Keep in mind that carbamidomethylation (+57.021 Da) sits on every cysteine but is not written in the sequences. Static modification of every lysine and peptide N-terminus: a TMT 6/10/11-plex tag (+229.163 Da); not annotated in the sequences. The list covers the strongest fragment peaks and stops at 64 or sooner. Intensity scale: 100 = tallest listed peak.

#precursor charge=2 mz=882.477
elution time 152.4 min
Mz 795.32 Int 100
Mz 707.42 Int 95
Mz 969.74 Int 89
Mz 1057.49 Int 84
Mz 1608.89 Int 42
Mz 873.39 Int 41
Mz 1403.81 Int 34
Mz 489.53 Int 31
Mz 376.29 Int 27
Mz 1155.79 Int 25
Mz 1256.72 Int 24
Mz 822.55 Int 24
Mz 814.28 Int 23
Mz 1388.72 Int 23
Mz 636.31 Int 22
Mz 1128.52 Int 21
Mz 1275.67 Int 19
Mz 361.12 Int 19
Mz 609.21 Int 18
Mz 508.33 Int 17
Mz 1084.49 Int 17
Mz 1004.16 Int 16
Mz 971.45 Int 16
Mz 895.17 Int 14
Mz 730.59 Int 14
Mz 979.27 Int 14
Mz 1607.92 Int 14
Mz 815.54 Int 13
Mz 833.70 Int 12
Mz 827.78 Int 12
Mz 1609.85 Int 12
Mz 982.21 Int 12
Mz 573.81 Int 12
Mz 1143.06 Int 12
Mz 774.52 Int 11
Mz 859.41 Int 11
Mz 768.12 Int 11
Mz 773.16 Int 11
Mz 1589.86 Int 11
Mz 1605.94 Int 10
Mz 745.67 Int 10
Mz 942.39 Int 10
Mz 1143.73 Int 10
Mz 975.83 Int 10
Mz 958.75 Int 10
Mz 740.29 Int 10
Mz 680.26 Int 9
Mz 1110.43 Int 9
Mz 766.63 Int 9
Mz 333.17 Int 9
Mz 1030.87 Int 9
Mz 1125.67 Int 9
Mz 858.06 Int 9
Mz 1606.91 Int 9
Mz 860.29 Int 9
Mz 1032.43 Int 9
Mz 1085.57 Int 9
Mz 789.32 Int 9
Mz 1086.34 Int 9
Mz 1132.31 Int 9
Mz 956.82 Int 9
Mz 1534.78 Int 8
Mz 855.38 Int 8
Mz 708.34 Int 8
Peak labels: 333.17 = a(1) | 361.12 = b(1) | 376.29 = y(1) | 489.53 = y(2) | 508.33 = b(2) | 609.21 = b(3) | 636.31 = y(3) | 680.26 = b(4) | 707.42 = y(4) | 708.34 = y(4)+i | 795.32 = b(5) | 822.55 = y(5) | 873.39 = parent-18^2 | 942.39 = b(6) | 969.74 = y(6) | 1057.49 = b(7) | 1084.49 = y(7) | 1085.57 = y(7)+i | 1110.43 = b(8)-18 | 1128.52 = b(8) | 1155.79 = y(8) | 1256.72 = y(9) | 1275.67 = b(9) | 1388.72 = b(10) | 1403.81 = y(10)
Candidates, best first:
  MFTADFDAFLK [confident, 99%]
Modifications: only the fixed ones | Molecular formula: C78[13C]8H128N14[15N]2O21S | Calculated mass: 1762.9370 Da | Source protein: Ubiquitin carboxyl-terminal hydrolase (PAPYR_2297, A0ABQ8UQ16) | Protein's organism: Paratrimastix pyriformis | Stretches of unproven order: none

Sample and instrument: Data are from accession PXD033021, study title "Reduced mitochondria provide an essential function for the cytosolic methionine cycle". Material from Paratrimastix pyriformis was analysed. Sample conditions: material: cells; tmt channels: differential centrifugation subcellular fractions (LOPIT). Proteolytic enzyme: trypsin. Instrument used: Orbitrap Fusion. Fragmentation used: CID. Fragments were measured at unit resolution, so match them within 0.5 m/z.